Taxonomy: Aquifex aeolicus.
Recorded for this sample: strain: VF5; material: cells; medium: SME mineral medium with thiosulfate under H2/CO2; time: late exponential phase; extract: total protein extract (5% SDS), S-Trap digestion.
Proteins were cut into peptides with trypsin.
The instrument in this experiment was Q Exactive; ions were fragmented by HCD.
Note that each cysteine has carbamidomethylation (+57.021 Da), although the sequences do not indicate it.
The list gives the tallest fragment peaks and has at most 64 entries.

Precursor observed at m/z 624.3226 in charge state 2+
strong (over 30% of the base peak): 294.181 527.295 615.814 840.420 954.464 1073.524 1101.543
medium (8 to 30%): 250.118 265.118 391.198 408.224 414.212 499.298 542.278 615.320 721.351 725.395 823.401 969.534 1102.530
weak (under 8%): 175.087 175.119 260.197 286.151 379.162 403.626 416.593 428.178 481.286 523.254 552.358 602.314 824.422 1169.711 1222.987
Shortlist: {"REQLPTDNFK": "confident"}
Molecular formula: C54H86N16O18
Calculated mass: 1246.6306 Da
Error: +0.0 ppm
Backbone bonds with an ion: 7 of 9
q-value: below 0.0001
Protein match: Transcription termination/antitermination protein NusA (nusA, O66618)
Position in protein: 142-151
Neutral mass: 1246.631 Da
Stretches of unproven order: R1-E2, P5-T6
Peaks accounted for: 286.151: b2, 294.181: y2, 391.198: y3-NH3, 408.224: y3, 414.212: b3, 428.178: int PTDN, 499.298: a4, 523.254: y4, 527.295: b4, 615.320: p-H2O++, 615.814: p-NH3++, 721.351: y6, 725.395: b6, 823.401: b7-NH3, 840.420: b7, 954.464: b8, 1073.524: y9-H2O, 1101.543: b9